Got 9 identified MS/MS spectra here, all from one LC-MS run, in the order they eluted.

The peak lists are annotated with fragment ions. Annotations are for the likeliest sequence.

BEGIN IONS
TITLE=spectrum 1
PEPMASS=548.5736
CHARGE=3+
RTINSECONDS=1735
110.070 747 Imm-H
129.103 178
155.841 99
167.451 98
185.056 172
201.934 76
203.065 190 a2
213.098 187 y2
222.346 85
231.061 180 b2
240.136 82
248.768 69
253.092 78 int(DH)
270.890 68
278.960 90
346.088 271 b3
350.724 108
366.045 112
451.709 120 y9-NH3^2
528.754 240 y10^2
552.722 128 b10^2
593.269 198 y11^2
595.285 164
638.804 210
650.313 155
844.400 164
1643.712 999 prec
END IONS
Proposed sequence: DDDLEHQGGHVLDHG, probability 90%

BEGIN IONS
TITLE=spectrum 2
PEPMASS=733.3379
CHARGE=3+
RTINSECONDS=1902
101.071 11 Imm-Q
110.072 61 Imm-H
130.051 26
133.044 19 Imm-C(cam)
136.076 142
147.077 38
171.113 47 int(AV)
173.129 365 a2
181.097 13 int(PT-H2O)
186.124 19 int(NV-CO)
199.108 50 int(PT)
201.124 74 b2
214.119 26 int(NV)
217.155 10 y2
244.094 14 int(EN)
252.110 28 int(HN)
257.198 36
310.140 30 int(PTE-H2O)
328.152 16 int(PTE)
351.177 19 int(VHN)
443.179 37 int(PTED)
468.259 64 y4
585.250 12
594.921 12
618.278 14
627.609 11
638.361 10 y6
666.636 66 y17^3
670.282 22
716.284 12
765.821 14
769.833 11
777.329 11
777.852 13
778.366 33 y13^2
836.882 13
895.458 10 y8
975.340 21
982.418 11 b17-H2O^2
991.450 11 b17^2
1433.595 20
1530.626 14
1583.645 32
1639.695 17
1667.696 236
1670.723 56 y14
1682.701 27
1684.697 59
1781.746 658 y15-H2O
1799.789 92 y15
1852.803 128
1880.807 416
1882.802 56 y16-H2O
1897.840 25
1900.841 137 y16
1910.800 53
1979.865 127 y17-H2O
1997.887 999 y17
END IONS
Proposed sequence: SLPTEDC[Carbamidomethyl]ENEKEQAVHNVV, probability 99%

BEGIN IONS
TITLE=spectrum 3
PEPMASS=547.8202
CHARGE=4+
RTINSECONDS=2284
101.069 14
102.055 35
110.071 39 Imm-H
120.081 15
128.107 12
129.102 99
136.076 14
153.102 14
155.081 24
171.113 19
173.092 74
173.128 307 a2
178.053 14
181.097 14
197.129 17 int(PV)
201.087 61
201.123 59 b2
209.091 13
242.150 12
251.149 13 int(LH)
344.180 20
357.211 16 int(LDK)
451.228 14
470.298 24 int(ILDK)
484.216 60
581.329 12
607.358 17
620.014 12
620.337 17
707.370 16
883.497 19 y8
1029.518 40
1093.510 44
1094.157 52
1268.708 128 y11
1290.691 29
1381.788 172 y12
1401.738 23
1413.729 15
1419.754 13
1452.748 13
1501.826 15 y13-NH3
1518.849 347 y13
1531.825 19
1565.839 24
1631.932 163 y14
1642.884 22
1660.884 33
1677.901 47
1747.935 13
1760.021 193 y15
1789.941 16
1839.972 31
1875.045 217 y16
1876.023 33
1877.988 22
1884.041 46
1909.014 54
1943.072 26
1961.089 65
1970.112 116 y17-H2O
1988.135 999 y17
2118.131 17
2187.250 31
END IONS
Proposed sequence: SILDKLHLTQRPTLNRPVS, probability 90%

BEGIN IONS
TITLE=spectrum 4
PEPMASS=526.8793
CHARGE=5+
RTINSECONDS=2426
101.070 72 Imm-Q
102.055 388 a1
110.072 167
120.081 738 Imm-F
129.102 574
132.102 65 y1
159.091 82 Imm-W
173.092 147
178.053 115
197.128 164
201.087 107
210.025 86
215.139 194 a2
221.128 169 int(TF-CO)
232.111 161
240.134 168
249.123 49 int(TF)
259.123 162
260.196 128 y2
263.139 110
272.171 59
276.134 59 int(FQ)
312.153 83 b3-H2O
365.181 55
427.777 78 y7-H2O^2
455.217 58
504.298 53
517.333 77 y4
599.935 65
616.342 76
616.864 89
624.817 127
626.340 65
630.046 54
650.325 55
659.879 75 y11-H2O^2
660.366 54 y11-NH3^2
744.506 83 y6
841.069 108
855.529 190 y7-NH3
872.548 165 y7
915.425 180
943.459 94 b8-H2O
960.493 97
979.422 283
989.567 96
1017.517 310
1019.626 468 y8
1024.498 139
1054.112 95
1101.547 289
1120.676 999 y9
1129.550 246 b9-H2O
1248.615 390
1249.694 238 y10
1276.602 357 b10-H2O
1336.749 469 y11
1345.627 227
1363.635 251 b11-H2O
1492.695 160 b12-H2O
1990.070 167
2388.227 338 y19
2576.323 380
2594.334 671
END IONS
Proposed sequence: ELSAKM[Oxidation]REWFSETFQKVKEKL, probability 99%

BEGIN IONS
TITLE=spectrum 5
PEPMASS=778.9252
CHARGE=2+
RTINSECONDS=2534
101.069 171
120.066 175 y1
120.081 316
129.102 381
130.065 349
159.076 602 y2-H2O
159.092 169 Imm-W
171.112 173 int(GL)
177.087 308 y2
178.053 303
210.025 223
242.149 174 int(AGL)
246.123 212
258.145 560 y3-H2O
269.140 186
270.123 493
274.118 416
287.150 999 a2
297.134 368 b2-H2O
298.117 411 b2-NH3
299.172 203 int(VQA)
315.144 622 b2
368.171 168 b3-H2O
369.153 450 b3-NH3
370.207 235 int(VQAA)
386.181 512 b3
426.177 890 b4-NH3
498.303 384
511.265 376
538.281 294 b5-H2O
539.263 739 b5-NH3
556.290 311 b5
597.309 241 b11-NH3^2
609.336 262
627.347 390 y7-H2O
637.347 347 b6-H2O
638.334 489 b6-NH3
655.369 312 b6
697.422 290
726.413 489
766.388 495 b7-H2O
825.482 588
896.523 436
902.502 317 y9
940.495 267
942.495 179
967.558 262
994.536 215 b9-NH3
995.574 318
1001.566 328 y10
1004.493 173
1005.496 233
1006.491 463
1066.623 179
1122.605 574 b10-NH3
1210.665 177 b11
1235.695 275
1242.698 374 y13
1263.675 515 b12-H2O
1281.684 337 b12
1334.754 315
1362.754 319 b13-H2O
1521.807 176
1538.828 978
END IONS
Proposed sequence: QWAGLVEKVQAAVGT, probability 99%

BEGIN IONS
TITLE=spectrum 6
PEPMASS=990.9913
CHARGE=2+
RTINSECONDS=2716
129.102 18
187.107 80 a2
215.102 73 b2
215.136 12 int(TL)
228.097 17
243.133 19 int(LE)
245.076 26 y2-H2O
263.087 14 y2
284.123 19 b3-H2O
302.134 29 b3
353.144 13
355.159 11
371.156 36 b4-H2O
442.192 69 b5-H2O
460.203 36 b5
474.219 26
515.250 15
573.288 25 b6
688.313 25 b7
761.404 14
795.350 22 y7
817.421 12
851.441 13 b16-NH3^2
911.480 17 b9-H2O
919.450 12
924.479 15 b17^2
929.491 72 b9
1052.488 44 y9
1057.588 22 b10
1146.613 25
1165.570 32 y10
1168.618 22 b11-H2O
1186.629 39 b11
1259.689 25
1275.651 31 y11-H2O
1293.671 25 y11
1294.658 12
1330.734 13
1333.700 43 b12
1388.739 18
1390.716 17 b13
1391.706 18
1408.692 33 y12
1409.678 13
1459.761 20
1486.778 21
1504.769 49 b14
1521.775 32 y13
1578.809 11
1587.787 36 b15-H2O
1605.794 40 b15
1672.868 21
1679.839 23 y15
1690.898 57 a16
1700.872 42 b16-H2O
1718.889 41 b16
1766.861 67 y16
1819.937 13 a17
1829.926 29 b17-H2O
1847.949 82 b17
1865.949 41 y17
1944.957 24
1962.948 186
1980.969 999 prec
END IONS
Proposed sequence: DVSSALDKLKEFGNTLED, probability 99%

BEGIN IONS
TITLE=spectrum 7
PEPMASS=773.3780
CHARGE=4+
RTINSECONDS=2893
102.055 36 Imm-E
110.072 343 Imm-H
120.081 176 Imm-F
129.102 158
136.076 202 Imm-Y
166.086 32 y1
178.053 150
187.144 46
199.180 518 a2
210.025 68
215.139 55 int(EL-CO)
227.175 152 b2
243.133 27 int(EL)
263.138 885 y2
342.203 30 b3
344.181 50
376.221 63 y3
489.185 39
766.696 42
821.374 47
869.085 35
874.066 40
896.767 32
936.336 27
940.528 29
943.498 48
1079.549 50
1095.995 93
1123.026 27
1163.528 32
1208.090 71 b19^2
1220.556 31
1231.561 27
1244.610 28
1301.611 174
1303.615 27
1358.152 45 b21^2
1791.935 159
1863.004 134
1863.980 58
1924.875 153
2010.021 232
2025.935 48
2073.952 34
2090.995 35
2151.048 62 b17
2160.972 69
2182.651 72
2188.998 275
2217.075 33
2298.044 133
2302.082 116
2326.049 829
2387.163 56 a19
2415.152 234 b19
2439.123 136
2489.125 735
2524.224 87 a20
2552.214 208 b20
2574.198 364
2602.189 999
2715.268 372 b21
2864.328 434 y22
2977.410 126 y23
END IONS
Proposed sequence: IIDELFQDRFFTREPQDTYHYLPF, probability 90%

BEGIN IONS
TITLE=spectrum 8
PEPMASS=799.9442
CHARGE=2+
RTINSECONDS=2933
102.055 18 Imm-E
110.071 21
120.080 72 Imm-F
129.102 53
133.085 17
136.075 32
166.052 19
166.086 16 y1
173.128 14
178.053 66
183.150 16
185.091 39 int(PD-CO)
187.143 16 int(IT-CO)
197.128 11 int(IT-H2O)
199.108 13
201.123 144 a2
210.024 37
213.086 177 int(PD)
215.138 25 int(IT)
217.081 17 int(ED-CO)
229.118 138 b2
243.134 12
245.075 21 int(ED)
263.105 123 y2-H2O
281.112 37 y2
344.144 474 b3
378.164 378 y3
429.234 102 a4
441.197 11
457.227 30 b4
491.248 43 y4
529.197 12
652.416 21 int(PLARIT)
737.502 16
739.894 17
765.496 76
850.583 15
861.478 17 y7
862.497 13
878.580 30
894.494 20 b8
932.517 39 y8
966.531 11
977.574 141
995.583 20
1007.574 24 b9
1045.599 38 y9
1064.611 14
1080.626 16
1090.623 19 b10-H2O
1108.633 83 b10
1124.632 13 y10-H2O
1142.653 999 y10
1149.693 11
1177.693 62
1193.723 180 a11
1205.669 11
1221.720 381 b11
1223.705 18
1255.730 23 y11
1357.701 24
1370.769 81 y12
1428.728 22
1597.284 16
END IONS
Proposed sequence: VEDIPLARITLPDF, probability 99%

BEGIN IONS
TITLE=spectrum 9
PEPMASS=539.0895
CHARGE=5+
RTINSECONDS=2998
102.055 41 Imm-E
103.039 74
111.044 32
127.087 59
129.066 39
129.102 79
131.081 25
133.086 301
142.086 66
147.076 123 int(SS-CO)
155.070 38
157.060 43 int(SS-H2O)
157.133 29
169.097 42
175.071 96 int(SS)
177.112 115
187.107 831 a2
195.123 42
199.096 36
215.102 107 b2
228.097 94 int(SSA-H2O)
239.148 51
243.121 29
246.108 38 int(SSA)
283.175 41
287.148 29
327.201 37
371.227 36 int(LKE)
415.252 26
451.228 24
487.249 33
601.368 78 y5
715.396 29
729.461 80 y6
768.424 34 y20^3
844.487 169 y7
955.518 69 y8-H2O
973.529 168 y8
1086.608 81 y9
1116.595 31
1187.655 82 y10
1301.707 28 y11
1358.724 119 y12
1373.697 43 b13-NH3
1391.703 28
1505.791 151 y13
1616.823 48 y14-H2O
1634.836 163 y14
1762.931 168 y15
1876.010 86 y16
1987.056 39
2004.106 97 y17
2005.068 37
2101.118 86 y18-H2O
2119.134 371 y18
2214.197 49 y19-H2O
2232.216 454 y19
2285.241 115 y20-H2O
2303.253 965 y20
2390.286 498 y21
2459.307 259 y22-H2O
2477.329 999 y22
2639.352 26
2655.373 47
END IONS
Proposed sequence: DVSSALDKLKEFGNTLEDKARELI, probability 98%

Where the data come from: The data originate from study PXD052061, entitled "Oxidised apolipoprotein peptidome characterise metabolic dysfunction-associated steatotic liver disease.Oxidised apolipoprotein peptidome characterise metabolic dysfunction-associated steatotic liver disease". Sample organism: Homo sapiens. Sample conditions: material: serum. The peptides were measured without protease digestion. Instrument = Q Exactive.